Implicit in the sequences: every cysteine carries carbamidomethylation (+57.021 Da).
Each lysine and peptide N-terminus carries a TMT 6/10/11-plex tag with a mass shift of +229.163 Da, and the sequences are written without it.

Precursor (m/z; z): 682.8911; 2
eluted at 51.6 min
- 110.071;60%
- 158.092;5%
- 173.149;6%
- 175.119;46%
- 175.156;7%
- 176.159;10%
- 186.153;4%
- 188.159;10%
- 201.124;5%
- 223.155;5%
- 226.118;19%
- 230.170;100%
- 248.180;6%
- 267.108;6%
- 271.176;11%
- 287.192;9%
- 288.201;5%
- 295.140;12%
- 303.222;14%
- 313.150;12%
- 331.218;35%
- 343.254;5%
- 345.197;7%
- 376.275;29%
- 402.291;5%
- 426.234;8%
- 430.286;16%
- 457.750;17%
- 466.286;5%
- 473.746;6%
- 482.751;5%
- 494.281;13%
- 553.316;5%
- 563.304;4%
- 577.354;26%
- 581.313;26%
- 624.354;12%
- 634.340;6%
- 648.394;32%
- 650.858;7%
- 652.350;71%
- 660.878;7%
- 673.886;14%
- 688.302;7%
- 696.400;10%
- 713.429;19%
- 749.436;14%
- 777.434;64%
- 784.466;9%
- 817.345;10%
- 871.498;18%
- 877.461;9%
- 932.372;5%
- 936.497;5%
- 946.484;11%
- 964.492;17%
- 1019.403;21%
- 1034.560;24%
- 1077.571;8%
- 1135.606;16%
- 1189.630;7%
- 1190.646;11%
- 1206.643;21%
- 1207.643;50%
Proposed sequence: TYSAPQSLLR (confidence 99%)
PTMs: only the fixed ones | Formula: C58[13C]4H102N15[15N]O18 | Monoisotopic mass: 1363.7663 Da | Matched intensity: 50% | Measured neutral mass: 1363.768 Da
What each peak is: 158.092 [y1-NH3], 175.119 [y1], 230.170 [tag ion], 271.176 [y2-NH3], 288.201 [y2], 295.140 [int(PQS-H2O)], 303.222 [a1], 313.150 [int(PQS)], 331.218 [b1], 426.234 [int(PQSL)], 466.286 [a2], 494.281 [b2], 553.316 [a3], 563.304 [b3-H2O], 581.313 [b3], 624.354 [a4], 634.340 [b4-H2O], 652.350 [b4], 673.886 [parent-H2O++], 696.400 [y6-NH3], 713.429 [y6], 784.466 [y7], 871.498 [y8], 877.461 [b6], 936.497 [a7], 946.484 [b7-H2O], 964.492 [b7], 1034.560 [y9], 1077.571 [b8]

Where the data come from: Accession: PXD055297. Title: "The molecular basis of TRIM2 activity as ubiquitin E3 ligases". Organisms in this study: Homo sapiens and Mus musculus. The sample: method: TMT isobaric labelling, high pH reversed-phase fractionation, nanoLC-MS/MS DDA; fraction: fraction 11. Peptides were generated by digestion with trypsin. The peptide ions were fragmented by HCD.